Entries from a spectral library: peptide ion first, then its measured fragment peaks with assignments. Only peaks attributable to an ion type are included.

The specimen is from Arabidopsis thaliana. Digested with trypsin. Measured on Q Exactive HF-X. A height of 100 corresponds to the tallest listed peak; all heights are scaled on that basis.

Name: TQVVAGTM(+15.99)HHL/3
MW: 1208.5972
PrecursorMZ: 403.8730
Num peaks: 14
101.071 17 immonium Q
132.102 33 y1
212.104 17 b2-18
230.114 100 b2
269.162 29 y2
382.679 22 y7-18^2
391.684 41 y7^2
406.219 27 y3
441.219 29 y8^2
647.325 32 y6-64
711.323 44 y6
718.363 60 y7-64
782.360 86 y7
881.429 22 y8
How sure: 99%